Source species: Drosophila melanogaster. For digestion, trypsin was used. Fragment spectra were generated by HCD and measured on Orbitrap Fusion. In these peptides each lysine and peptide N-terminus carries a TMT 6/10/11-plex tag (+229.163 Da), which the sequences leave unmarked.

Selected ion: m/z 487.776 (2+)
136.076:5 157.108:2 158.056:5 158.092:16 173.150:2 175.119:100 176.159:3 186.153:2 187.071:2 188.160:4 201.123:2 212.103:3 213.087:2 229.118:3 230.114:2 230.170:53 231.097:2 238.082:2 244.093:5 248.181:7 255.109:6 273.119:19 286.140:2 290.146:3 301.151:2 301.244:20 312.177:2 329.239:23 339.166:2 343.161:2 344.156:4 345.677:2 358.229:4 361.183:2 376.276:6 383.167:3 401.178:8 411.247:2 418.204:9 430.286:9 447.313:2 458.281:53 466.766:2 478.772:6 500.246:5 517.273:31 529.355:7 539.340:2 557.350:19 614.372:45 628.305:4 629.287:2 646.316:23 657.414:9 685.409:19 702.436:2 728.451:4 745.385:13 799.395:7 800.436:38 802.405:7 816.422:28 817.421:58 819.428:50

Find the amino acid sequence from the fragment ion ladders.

Precursor neutral mass is 973.537 Da (m/z 487.776, charge state 2+).

Stepping through the y ions from the C-terminus, beginning from water plus a proton (19.018):
y1 175.119: +156.101 = R
y2 290.146: +115.027 = D
y3 361.183: +71.037 = A
y4 418.204: +57.021 = G
y5 517.273: +99.069 = V
y6 646.316: +129.043 = E
MH+ exceeds the last y ion by 328.23, corresponding to V with the terminal +229.16

b series, reading in from the N-terminus, initial value a proton (1.007):
b1 329.239: +328.232 = V with the terminal +229.16
b2 458.281: +129.042 = E
b3 557.350: +99.069 = V
b4 614.372: +57.022 = G
b5 685.409: +71.037 = A
b6 800.436: +115.027 = D
From the final b ion to the full peptide (MH+, water subtracted): 156.10 = R

Peptide: VEVGADR | calculated mass: 973.540 Da.

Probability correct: 99%
What each peak is: y1 at 175.119 | y2 at 290.146 | y3 at 361.183 | y4 at 418.204 | y5 at 517.273 | y6 at 646.316 | b1 at 329.239 | b2 at 458.281 | b3 at 557.350 | b4 at 614.372 | b5 at 685.409 | b6 at 800.436 | y1-H2O at 157.108 | y1-NH3 at 158.092 | y2-NH3 at 273.119 | y3-NH3 at 344.156 | y4-NH3 at 401.178 | y5-NH3 at 500.246 | y6-H2O at 628.305 | y6-NH3 at 629.287 | b3-H2O at 539.340 | a1 at 301.244 | a2 at 430.286 | a3 at 529.355 | a5 at 657.414 | p-H2O 2+ at 478.772 | int AD at 187.071 | int EV-CO at 201.123 | int EV at 229.118 | int GAD at 244.093 | int EVG at 286.140 | int VGAD at 343.161 | cleaved tag at 230.170